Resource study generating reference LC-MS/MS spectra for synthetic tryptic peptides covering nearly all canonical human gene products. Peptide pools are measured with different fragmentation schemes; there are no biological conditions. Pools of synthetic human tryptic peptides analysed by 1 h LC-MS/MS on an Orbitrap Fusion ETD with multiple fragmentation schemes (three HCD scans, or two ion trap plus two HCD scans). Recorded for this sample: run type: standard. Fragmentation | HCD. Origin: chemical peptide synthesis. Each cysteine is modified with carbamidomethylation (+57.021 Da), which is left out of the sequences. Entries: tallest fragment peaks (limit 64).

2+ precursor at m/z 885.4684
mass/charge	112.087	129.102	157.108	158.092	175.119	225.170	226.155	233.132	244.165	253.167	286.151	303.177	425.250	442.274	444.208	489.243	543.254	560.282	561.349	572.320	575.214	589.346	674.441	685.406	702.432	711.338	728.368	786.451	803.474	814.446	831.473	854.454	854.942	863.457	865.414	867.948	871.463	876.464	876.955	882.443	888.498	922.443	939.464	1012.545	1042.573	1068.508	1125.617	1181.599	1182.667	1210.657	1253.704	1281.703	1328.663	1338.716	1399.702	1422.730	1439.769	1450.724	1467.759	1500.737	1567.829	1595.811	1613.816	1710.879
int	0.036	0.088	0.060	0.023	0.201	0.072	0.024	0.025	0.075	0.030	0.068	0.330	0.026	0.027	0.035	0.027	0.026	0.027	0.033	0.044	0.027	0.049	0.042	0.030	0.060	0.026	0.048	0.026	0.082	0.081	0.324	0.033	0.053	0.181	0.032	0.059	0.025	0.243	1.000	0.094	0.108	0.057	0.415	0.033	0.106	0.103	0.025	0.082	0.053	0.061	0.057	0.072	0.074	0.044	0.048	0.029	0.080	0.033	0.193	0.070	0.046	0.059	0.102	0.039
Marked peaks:
175.119	y1 +R
303.177	y2 +Q
489.243	y4 +GE
560.282	y5 +A
728.368	y7 +PA
882.443	y9 +PG
939.464	y10 +G
1068.508	y11 +E
1181.599	y12 +L
1328.663	y13 +F
1399.702	y14 +A
1500.737	y15 +T
1613.816	y16 +L
442.274	b4
589.346	b5 +F
702.432	b6 +L
831.473	b7 +E
888.498	b8 +G
1042.573	b10 +PG
1210.657	b12 +PA
1281.703	b13 +A
1338.716	b14 +G
1467.759	b15 +E
1595.811	b16 +Q
157.108	y1-H2O
158.092	y1-NH3
286.151	y2-NH3
543.254	y5-NH3
711.338	y7-NH3
865.414	y9-NH3
922.443	y10-NH3
253.167	b2-NH3
425.250	b4-NH3
572.320	b5-NH3
685.406	b6-NH3
814.446	b7-NH3
871.463	b8-NH3
1450.724	b15-NH3
561.349	a5
803.474	a7
1182.667	a12
1253.704	a13
1439.769	a15
1567.829	a16
876.464	parent-H2O++
876.955	parent-NH3++
112.087	imm R-NH3
Candidates:
1. RLTAFLEGPGPAAGEQR (99%)
Modified residues: none
Elemental formula: C77H124N24O24
Mass error: +0.1 ppm
Bonds covered: 14 of 16
Neutral mass: 1768.922 Da
Stretches of unproven order: P9-G10, P11-A12